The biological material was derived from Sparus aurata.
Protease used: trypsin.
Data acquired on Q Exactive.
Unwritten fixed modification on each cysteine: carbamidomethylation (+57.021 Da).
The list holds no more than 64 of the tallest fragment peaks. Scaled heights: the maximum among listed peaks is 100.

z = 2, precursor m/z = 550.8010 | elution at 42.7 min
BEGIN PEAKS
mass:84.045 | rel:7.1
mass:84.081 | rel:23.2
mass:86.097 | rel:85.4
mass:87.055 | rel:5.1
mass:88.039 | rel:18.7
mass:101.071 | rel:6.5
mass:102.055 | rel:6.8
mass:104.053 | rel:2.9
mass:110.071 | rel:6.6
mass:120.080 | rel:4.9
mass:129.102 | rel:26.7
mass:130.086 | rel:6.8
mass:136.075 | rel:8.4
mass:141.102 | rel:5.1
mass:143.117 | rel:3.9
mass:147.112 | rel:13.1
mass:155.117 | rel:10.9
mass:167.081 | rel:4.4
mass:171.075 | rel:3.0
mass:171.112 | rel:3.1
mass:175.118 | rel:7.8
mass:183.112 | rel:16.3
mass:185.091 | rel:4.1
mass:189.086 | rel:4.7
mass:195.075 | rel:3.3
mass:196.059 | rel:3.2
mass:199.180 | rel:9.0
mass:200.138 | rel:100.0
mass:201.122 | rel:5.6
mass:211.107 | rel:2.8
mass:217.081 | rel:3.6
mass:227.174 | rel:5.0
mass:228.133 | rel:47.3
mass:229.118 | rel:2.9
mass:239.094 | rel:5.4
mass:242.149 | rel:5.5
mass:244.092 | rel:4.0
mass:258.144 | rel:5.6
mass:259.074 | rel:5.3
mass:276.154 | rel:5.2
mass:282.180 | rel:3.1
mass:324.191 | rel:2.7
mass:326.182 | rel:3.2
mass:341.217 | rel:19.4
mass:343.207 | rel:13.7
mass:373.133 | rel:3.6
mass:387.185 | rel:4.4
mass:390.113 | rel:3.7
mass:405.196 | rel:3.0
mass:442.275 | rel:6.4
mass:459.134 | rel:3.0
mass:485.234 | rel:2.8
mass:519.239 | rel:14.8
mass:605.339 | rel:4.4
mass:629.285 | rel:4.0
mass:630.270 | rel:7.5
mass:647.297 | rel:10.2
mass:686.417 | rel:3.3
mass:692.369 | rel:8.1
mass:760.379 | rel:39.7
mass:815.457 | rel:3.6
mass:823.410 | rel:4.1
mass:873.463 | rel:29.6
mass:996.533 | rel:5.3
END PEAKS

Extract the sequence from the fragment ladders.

Precursor m/z = 550.8010, charge = 2+, neutral mass = 1099.587 Da.

The y series goes from the C-terminus, and its starting value is water plus a proton (19.018):
y1 147.112: +128.094 = K
y2 276.154: +129.042 = E
y3 405.196: +129.042 = E
y4 519.239: +114.043 = N
y5 647.297: +128.058 = Q
y6 760.379: +113.082 = L/I
y7 873.463: +113.084 = L/I
Whole peptide (MH+) minus the last y ion: 227.13 = a gap that fits A + R, or L/I + N, or Q + V (order open)

b ladder, starting at 1.007 for a proton, read from the N-terminus:
b2 228.133: +227.126 = a gap that fits A + R, or L/I + N, or Q + V (order open)
b3 341.217: +113.084 = L/I

Partial sequence: [227.126]LLQNEEK. Leu and Ile weigh the same, so both are written L.

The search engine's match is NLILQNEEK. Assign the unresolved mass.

NL weighs 227.127, for the gap of 227.126.
Total: 1099.587 Da calculated, 1099.587 Da from the precursor.

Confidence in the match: almost certain, 99%
What each peak is:
E-H2O immonium: 84.045
K-NH3 immonium: 84.081
L/I immonium: 86.097
a1: 87.055
Q immonium: 101.071
E immonium: 102.055
y1-H2O: 129.102
y1-NH3: 130.086
y1: 147.112
internal-LI-CO: 199.180
a2: 200.138
b2-NH3: 211.107
internal-LI: 227.174
b2: 228.133
internal-LQ: 242.149
internal-NE: 244.092
y2-H2O: 258.144
y2: 276.154
b3-NH3: 324.191
b3: 341.217
internal-NEE: 373.133
y3-H2O: 387.185
y3: 405.196
internal-LQNE: 485.234
y4: 519.239
y5-H2O: 629.285
y5-NH3: 630.270
y5: 647.297
y6: 760.379
y7: 873.463